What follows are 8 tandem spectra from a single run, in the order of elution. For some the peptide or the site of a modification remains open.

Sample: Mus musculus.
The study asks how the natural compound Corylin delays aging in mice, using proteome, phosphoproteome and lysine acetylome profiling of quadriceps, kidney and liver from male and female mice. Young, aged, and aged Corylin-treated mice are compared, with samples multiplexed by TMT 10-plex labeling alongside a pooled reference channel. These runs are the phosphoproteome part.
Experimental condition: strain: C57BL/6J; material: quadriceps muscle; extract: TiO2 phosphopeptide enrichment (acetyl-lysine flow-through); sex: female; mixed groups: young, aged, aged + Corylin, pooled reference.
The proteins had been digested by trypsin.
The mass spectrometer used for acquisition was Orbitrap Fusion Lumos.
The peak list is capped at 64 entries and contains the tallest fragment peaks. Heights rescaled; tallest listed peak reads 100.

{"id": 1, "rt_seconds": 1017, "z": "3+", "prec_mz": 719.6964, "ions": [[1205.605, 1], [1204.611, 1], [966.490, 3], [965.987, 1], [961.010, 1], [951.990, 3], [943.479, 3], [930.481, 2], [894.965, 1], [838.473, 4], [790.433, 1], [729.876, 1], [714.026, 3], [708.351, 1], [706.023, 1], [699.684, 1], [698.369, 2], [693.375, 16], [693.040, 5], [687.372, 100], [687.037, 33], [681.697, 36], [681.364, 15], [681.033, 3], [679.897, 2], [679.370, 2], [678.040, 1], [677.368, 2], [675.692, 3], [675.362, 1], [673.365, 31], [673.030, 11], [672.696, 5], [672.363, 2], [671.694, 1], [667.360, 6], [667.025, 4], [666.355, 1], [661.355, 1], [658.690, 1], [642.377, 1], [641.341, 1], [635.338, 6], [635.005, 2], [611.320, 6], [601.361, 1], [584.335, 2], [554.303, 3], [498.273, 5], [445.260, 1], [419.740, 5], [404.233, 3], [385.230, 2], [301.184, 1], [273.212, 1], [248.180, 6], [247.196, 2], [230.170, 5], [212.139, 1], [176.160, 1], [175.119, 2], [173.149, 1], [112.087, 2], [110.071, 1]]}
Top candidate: [TMT6plex]-SGARPAS[Phospho]PESTPRPGQPR
P(correct): 99%
Lower-ranked matches: none found
Theoretical neutral mass: 2156.0691 Da; Observed mass: 2156.067 Da
Peak annotations:
| m/z | ion |
|---|---|
| 112.09 | imm(R-NH3) |
| 175.12 | y1 |
| 230.17 | tag ion |
| 301.18 | b4^2 |
| 385.23 | b6^2 |
| 404.23 | y7^2 |
| 419.74 | b7-H3PO4^2 |
| 445.26 | b3 |
| 498.27 | y9^2 |
| 554.30 | y5 |
| 584.34 | b4-NH3 |
| 601.36 | b4 |
| 611.32 | y11^2 |
| 687.04 | precursor-H3PO4^3 |
| 693.38 | y6-NH3 |
| 714.03 | precursor-NH3^3 |
| 729.88 | y14-H3PO4^2 |
| 790.43 | y7-NH3 |
| 838.47 | b7-H3PO4 |
| 1204.61 | y11-NH3 |
| 1205.61 | y11-NH3+i |

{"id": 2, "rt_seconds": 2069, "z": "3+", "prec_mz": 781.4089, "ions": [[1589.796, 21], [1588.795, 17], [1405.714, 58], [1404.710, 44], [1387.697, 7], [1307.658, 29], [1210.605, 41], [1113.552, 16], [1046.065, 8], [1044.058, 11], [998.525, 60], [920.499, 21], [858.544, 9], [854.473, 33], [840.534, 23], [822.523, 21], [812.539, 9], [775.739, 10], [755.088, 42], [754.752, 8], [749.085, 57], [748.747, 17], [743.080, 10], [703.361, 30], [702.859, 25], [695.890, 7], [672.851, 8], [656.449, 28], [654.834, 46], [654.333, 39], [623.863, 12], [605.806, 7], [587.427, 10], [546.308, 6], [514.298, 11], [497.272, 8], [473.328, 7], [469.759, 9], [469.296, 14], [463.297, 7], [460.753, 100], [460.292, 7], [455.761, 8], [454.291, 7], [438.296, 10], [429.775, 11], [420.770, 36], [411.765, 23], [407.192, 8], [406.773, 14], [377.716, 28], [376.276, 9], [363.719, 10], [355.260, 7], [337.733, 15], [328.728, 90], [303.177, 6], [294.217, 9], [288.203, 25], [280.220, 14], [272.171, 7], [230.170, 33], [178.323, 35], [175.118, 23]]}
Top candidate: [TMT6plex]-K[TMT6plex]S[Phospho]PSPPPDGSPAATPEIR
P(correct): 99%
Lower-ranked matches: none found
Theoretical neutral mass: 2341.2085 Da; Observed mass: 2341.205 Da
Peak annotations:
| m/z | ion |
|---|---|
| 175.12 | y1 |
| 230.17 | tag ion |
| 288.20 | y2 |
| 294.22 | b1^2 |
| 328.73 | b2-H3PO4^2 |
| 377.72 | b2^2 |
| 407.19 | PPPD internal |
| 420.77 | b4-H3PO4^2 |
| 460.75 | b4-H2O^2 |
| 469.30 | b5-H3PO4^2 |
| 469.76 | b4^2 |
| 497.27 | y4-NH3 |
| 514.30 | y4 |
| 587.43 | b1 |
| 605.81 | y12^2 |
| 623.86 | b8-H3PO4^2 |
| 654.33 | y13^2 |
| 654.83 | y13^2+i |
| 656.45 | b2-H3PO4 |
| 672.85 | b8^2 |
| 695.89 | b10-H3PO4^2 |
| 702.86 | y14^2 |
| 703.36 | y14^2+i |
| 748.75 | precursor-H3PO4^3 |
| 775.74 | precursor-NH3^3 |
| 840.53 | b4-H3PO4 |
| 854.47 | y8 |
| 920.50 | b4-H2O |
| 998.53 | y10 |
| 1113.55 | y11 |
| 1210.61 | y12 |
| 1307.66 | y13 |
| 1404.71 | y14 |
| 1405.71 | y14+i |
| 1588.80 | y16 |
| 1589.80 | y16+i |

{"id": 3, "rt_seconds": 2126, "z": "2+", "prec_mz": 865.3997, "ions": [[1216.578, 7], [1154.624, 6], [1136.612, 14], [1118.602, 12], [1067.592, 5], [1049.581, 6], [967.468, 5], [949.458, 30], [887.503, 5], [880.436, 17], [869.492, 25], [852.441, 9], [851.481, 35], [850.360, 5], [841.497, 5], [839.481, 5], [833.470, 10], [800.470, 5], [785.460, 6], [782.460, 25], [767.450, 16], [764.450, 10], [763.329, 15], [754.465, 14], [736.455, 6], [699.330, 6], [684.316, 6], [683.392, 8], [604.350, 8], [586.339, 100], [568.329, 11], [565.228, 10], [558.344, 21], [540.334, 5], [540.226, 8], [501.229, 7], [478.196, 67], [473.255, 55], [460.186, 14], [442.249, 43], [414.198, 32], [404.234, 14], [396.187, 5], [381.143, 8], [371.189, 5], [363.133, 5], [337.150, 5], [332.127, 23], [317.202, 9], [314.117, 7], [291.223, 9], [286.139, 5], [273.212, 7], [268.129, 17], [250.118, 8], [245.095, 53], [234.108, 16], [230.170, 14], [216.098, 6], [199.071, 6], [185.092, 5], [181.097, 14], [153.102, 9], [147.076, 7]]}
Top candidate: [TMT6plex]-SSS[Phospho]LPVSPTSPM[Oxidation]SQ
P(correct): 98%
Lower-ranked matches: none found
Theoretical neutral mass: 1728.7844 Da; Observed mass: 1728.785 Da
Peak annotations:
| m/z | ion |
|---|---|
| 147.08 | y1 |
| 185.09 | SP internal |
| 216.10 | y2-H2O |
| 230.17 | tag ion |
| 234.11 | y2 |
| 245.10 | PM[Oxidation] internal |
| 268.13 | SPT-H2O internal |
| 286.14 | SPT internal |
| 314.12 | SPM[Oxidation]-H2O internal |
| 317.20 | b1 |
| 332.13 | SPM[Oxidation] internal |
| 363.13 | y3-H2O |
| 381.14 | y3 |
| 404.23 | b2 |
| 414.20 | y4-CH4SO |
| 460.19 | y4-H2O |
| 473.26 | b3-H3PO4 |
| 478.20 | y4 |
| 501.23 | y5-CH4SO |
| 565.23 | y5 |
| 586.34 | b4-H3PO4 |
| 683.39 | b5-H3PO4 |
| 684.32 | b4 |
| 699.33 | y7-CH4SO |
| 763.33 | y7 |
| 782.46 | b6-H3PO4 |
| 850.36 | y8 |
| 852.44 | a6 |
| 869.49 | b7-H3PO4 |
| 880.44 | b6 |
| 949.46 | b7-H2O |
| 967.47 | b7 |
| 1067.59 | b9-H3PO4 |
| 1154.62 | b10-H3PO4 |

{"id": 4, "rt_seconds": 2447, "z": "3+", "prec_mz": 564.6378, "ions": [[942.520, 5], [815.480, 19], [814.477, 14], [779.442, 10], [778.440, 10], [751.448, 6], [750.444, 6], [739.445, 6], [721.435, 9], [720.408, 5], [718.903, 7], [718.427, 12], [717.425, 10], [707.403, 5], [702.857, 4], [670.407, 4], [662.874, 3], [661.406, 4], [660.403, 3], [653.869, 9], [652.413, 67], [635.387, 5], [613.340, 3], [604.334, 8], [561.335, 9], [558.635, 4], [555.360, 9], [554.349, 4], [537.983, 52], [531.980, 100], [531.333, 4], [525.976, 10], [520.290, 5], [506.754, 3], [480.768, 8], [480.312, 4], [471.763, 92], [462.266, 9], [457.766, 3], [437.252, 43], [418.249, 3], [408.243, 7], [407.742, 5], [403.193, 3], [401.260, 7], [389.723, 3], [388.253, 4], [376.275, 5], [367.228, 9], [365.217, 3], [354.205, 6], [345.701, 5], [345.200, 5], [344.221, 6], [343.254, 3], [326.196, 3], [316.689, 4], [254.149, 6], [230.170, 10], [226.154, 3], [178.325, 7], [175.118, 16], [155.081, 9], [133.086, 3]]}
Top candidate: [TMT6plex]-HLS[Phospho]TGAPGVVSVTR via the M+2 peak
P(correct): 70%
Lower-ranked matches: [TMT6plex]-HLST[Phospho]GAPGVVSVTR via the M+2 peak (prob. 25%)
The peaks do not settle the modification site.
Observed mass: 1690.892 Da (M+2 peak)
Peak annotations under the best match:
| m/z | ion |
|---|---|
| 175.12 | y1 |
| 230.17 | tag ion |
| 254.15 | PGV internal |
| 354.21 | b5-H3PO4^2 |
| 367.23 | b1 |
| 389.72 | b6-H3PO4^2 |
| 403.19 | b5^2 |
| 407.74 | y8^2 |
| 408.24 | y8^2+i |
| 462.27 | y4 |
| 480.31 | b2 |
| 561.34 | y5 |
| 660.40 | y6 |
| 661.41 | y6+i |
| 707.40 | b5-H3PO4 |
| 717.43 | y7 |
| 718.43 | y7+i |
| 778.44 | b6-H3PO4 |
| 779.44 | b6-H3PO4+i |
| 814.48 | y8 |
| 815.48 | y8+i |

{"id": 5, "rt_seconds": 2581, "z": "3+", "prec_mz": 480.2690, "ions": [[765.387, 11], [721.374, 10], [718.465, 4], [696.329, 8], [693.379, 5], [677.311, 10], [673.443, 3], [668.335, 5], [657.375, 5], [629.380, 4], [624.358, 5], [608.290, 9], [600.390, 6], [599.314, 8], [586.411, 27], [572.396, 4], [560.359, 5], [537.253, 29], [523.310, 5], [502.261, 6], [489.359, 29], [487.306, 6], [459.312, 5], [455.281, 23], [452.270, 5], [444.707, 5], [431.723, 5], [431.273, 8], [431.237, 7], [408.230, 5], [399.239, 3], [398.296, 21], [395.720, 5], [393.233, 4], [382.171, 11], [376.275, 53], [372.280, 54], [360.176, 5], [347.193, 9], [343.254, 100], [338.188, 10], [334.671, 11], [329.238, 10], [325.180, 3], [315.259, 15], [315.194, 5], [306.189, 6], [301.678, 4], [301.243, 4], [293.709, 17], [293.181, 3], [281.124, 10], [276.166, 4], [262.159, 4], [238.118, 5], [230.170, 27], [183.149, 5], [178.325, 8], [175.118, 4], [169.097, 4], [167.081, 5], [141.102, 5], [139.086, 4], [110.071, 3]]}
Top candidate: [TMT6plex]-VC[Trioxidation]GASASPLK[TMT6plex]
P(correct): 90%
Lower-ranked matches: none found
Theoretical neutral mass: 1437.7903 Da; Observed mass: 1437.785 Da
Peak annotations:
| m/z | ion |
|---|---|
| 230.17 | tag ion |
| 293.71 | y3^2 |
| 301.24 | a1 |
| 329.24 | b1 |
| 376.28 | y1 |
| 489.36 | y2 |
| 537.25 | b3 |
| 586.41 | y3 |
| 608.29 | b4 |
| 673.44 | y4 |
| 677.31 | b5-H2O |

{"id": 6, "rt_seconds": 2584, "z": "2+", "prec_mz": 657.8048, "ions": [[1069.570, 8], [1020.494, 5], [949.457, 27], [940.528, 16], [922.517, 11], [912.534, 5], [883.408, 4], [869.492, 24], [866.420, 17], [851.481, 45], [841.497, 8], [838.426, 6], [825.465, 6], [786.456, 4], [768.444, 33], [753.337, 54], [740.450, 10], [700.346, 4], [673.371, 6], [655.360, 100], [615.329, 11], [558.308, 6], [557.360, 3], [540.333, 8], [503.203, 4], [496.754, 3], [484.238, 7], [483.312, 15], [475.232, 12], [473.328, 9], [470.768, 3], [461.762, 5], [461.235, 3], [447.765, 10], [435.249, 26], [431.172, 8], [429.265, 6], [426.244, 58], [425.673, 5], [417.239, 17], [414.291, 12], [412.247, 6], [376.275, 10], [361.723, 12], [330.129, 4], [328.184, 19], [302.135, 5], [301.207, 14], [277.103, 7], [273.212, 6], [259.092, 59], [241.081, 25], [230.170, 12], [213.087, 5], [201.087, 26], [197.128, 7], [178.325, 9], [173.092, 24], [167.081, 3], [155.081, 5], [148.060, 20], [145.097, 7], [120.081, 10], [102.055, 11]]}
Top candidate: [TMT6plex]-AIS[Phospho]GDLTAEE
P(correct): 99%
Lower-ranked matches: none found
Theoretical neutral mass: 1313.5955 Da; Observed mass: 1313.595 Da
Peak annotations:
| m/z | ion |
|---|---|
| 102.06 | imm(E) |
| 145.10 | TA-CO internal |
| 148.06 | y1 |
| 155.08 | TA-H2O internal |
| 173.09 | TA internal |
| 201.09 | AE internal |
| 230.17 | tag ion |
| 259.09 | y2-H2O |
| 273.21 | a1 |
| 277.10 | y2 |
| 301.21 | b1 |
| 302.14 | TAE internal |
| 330.13 | y3-H2O |
| 414.29 | b2 |
| 431.17 | y4-H2O |
| 483.31 | b3-H3PO4 |
| 540.33 | b4-H3PO4 |
| 655.36 | b5-H3PO4 |
| 753.34 | b5 |
| 768.44 | b6-H3PO4 |
| 838.43 | a6 |
| 866.42 | b6 |
| 869.49 | b7-H3PO4 |
| 940.53 | b8-H3PO4 |
| 949.46 | b7-H2O |
| 1020.49 | b8-H2O |
| 1069.57 | b9-H3PO4 |

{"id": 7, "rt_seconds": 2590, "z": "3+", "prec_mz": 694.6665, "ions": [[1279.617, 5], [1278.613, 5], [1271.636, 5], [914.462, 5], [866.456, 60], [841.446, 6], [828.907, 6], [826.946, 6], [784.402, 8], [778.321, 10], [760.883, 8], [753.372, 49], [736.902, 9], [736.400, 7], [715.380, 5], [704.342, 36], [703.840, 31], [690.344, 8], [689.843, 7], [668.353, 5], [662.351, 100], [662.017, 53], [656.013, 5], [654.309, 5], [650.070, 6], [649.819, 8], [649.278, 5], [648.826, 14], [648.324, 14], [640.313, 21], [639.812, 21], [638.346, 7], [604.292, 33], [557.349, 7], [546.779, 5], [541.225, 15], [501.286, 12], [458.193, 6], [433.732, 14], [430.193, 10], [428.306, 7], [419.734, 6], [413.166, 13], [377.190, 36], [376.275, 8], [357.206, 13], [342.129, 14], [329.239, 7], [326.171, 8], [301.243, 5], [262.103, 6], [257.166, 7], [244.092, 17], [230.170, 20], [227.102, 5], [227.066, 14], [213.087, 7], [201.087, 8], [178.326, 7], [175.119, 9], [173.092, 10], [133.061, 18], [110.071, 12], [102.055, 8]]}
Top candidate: [TMT6plex]-DGVHDIPEDAQLETAEN
P(correct): 99%
Lower-ranked matches: none found
Theoretical neutral mass: 2080.9752 Da; Observed mass: 2080.978 Da
Peak annotations:
| m/z | ion |
|---|---|
| 102.06 | imm(E) |
| 110.07 | imm(H) |
| 133.06 | y1 |
| 230.17 | tag ion |
| 244.09 | y2-H2O |
| 262.10 | y2 |
| 326.17 | DIP internal |
| 342.13 | PED internal |
| 377.19 | b5^2 |
| 413.17 | PEDA internal |
| 433.73 | b6^2 |
| 501.29 | b3 |
| 541.23 | PEDAQ internal |
| 546.78 | b8^2 |
| 604.29 | b9^2 |
| 638.35 | b4 |
| 639.81 | b10^2 |
| 640.31 | b10^2+i |
| 654.31 | PEDAQL internal |
| 703.84 | b11^2 |
| 704.34 | b11^2+i |
| 753.37 | b5 |
| 866.46 | b6 |
| 1278.61 | b10 |
| 1279.62 | b10+i |

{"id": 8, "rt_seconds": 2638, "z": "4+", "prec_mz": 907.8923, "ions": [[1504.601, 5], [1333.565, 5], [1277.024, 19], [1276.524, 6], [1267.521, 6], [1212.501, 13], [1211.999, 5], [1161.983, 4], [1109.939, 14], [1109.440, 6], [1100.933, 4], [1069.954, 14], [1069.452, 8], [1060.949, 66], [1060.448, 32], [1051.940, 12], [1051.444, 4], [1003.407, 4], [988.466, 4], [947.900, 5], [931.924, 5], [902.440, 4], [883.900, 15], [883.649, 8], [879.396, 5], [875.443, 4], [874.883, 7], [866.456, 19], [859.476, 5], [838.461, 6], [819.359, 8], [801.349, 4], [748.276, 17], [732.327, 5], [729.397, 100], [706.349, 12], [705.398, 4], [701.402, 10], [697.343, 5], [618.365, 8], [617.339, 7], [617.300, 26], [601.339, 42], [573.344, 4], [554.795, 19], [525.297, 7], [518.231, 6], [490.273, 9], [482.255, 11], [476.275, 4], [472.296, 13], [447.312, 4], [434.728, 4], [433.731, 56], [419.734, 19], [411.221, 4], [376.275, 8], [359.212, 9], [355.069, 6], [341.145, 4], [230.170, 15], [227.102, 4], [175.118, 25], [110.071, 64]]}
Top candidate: [TMT6plex]-ELEQHIQ[Deamidated]T[Phospho]SDPENFQSEERSDSDVNNDR
P(correct): 55%
Lower-ranked matches: [TMT6plex]-ELEQHIQTSDPENFQSEERS[Phospho]DSDVNNDR via the M+1 peak (prob. 20%); [TMT6plex]-ELEQHIQTSDPENFQS[Phospho]EERSDSDVNNDR via the M+1 peak (prob. 5%); something else (prob. 20%)
Observed mass: 3627.540 Da
Peak annotations under the best match:
| m/z | ion |
|---|---|
| 110.07 | imm(H) |
| 175.12 | y1 |
| 227.10 | PE internal |
| 230.17 | tag ion |
| 341.15 | PEN internal |
| 359.21 | b1 |
| 433.73 | b5^2 |
| 472.30 | b2 |
| 490.27 | b6^2 |
| 518.23 | y4 |
| 554.80 | b7^2 |
| 573.34 | a3 |
| 601.34 | b3 |
| 617.30 | y5 |
| 697.34 | b10-H3PO4^2 |
| 701.40 | a4 |
| 729.40 | b4 |
| 732.33 | y6 |
| 801.35 | y7-H2O |
| 819.36 | y7 |
| 838.46 | a5 |
| 866.46 | b5 |
| 947.90 | y16-NH3^2 |
| 1003.41 | y9-H2O |
| 1060.45 | y18-H2O^2 |
| 1060.95 | y18-NH3^2 |
| 1069.45 | y18^2 |
| 1069.95 | y18^2+i |
| 1212.00 | y21-H3PO4^2 |
| 1212.50 | y21-H3PO4^2+i |
| 1276.52 | y22-H3PO4^2 |